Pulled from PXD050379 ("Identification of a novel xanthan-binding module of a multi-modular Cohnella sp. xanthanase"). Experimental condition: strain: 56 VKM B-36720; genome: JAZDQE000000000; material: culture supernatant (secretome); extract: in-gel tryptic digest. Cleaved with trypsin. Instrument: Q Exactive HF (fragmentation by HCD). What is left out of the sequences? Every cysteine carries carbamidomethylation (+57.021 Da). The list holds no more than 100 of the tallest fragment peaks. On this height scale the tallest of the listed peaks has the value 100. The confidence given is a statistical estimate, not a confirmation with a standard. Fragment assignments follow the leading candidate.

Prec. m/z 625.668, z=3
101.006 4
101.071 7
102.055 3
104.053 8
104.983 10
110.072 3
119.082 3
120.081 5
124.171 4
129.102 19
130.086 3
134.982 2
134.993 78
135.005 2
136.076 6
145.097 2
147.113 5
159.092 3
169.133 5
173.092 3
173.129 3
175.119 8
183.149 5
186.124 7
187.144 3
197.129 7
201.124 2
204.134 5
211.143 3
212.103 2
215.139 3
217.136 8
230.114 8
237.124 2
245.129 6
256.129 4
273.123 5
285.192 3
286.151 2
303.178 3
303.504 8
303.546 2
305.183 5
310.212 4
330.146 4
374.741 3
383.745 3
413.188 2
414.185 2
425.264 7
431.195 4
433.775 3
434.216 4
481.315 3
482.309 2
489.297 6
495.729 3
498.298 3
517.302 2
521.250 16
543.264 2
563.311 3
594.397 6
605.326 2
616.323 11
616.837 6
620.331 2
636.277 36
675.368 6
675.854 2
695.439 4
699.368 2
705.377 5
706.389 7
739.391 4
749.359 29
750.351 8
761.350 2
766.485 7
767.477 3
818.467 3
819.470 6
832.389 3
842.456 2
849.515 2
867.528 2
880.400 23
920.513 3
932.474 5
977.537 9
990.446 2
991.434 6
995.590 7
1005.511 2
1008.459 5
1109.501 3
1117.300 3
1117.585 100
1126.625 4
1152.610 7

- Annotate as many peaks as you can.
  175.12: y(1) +R | 303.18: y(2) +Q | 434.22: y(3) +M | 521.25: y(4) +S | 636.28: y(5) +D | 749.36: y(6) +L | 880.40: y(7) +M | 1008.46: y(8) +Q | 1109.50: y(9) +T | 285.19: b(3) +VGK | 481.32: b(5) +PV | 594.40: b(6) +I | 695.44: b(7) +T | 766.49: b(8) +A | 383.75: b(8) 2+ | 867.53: b(9) +T | 995.59: b(10) +Q | 498.30: b(10) 2+ | 1126.63: b(11) +M | 286.15: y(2)-NH3 | 990.45: y(8)-H2O | 991.43: y(8)-NH3 | 495.73: y(8)-H2O 2+ | 374.74: b(8)-H2O 2+ | 849.52: b(9)-H2O | 425.26: b(9)-H2O 2+ | 489.30: b(10)-H2O 2+ | 129.10: a(2) | 310.21: internal-PVI | 101.07: Q immonium | 104.05: M immonium

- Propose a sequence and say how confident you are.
  VGKPVITATQMLDSMQR
Reliability: almost certain, 99%

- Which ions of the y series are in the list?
  y1, y2, y3, y4, y5, y6, y7, y8 and y9.

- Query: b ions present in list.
  b3, b5, b6, b7, b8, b9, b10 and b11.

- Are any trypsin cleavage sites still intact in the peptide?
  No site was missed.